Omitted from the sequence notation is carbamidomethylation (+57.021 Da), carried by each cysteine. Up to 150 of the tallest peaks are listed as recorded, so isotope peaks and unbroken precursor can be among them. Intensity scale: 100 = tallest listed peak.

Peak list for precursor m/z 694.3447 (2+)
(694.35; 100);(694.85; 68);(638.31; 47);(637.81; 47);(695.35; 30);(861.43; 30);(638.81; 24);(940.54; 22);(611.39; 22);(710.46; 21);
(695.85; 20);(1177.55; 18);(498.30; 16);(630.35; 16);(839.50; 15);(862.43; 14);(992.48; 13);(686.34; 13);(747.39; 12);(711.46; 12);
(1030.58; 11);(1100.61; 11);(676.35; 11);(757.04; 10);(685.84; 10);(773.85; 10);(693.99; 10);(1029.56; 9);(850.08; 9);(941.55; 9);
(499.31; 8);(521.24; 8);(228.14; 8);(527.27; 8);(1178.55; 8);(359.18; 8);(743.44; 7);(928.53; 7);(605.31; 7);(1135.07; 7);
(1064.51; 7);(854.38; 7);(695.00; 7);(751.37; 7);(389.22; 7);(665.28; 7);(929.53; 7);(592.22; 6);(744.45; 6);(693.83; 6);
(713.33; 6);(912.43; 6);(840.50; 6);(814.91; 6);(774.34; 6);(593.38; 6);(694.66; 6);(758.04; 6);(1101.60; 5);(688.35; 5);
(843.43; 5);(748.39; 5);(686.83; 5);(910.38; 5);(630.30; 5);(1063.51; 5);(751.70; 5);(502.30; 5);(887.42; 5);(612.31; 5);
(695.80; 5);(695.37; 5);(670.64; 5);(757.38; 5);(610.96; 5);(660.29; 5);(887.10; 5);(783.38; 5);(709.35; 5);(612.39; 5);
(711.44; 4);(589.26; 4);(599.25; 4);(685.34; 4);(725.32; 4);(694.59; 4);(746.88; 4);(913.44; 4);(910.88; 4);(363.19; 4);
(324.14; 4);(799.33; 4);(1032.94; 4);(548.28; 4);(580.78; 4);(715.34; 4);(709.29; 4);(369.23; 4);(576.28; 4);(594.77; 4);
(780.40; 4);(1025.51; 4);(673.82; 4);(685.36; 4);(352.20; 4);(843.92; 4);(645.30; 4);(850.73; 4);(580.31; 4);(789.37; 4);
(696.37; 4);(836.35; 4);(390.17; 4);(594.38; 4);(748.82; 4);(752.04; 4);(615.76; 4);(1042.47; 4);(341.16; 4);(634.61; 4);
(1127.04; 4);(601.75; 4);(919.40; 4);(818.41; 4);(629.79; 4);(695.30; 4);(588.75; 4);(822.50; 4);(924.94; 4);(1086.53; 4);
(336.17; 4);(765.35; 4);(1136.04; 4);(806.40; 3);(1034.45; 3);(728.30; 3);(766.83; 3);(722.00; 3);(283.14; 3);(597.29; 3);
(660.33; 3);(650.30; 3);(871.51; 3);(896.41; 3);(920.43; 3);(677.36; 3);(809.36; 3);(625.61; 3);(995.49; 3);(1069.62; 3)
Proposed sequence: LPNAMNAAEITDK 99%
Modified residues: none; Molecular formula: C58H98N16O21S; Monoisotopic mass: 1386.6813 Da; Precursor error: -4.7 ppm; Bond coverage: 10 of 12; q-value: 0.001; Observed mass: 1386.675 Da; Cleavage: one end was not made by the enzyme; Residues the ladder does not order: T11-K13
Explained peaks: y(3) (363.19) | b(5) (527.27) | y(5) (605.31) | y(12)²⁺ (637.81) | y(12)²⁺ isotope (638.31) | y(12)²⁺ 2nd isotope (638.81) | y(6) (676.35) | y(6) isotope (677.36) | prec-H2O²⁺ (685.34) | prec-NH3²⁺ (685.84) | prec-NH3²⁺ isotope (686.34) | prec²⁺ (694.35) | prec²⁺ isotope (694.85) | prec²⁺ 2nd isotope (695.35) | prec²⁺ 3rd isotope (695.85) | y(7) (747.39) | y(7) isotope (748.39) | b(8) (783.38) | y(8)-H2O (843.43) | y(8) (861.43) | y(8) isotope (862.43) | b(9) (912.43) | b(9) isotope (913.44) | y(9) (992.48) | b(10) (1025.51) | y(10) (1063.51) | y(11) (1177.55) | y(11) isotope (1178.55)

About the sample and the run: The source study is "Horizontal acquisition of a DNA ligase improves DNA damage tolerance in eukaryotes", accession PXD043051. The specimen is from Adineta vaga. Sample conditions: material: whole animal soluble protein extract. Peptides were generated by digestion with trypsin. Analysis was carried out on timsTOF Pro.